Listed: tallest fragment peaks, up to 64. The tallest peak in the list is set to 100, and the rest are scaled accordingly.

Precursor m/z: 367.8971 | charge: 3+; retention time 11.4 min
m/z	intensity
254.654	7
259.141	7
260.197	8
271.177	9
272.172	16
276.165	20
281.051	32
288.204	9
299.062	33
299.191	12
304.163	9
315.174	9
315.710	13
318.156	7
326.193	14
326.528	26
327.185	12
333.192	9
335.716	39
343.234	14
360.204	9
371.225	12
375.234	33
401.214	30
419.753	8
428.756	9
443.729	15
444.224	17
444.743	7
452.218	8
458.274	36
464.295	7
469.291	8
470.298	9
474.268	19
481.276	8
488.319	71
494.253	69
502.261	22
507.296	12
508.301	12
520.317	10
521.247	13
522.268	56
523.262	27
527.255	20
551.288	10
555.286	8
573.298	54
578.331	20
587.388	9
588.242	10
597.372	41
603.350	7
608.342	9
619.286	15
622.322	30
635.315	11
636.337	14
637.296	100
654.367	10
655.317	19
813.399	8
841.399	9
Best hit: LRKPYTPVK
Confidence in the match: 0.85
Alternatives: something else, 0.15
Molecular formula: C52H88N14O12
Theoretical neutral mass: 1100.6706 Da
Mass error: -1.0 ppm
Intensity explained: 4%
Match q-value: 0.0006
Protein: Amino acid adenylation domain-containing protein (HNV28_34575, A0A7Y4MUP0)
Protein positions: 1950-1958
Neutral mass: 1100.669 Da
Peak identities: {"343.23": "y3", "371.23": "b6-H2O²⁺", "419.75": "b7-H2O²⁺", "428.76": "b7²⁺", "469.29": "b8-H2O²⁺"}

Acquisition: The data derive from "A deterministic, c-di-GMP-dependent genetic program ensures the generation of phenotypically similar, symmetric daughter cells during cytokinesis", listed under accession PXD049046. The sample comes from Myxococcus xanthus. Sample details: material: cells; treatment: biotin 100 µM and cephalexin 35 µg/ml; time: 4 h; medium: 1% CTT liquid medium; extract: streptavidin enrichment of biotinylated proteins, on-bead tryptic digest. Peptides were produced with trypsin as the protease. Fragmentation by HCD; spectra measured on Orbitrap Exploris 480.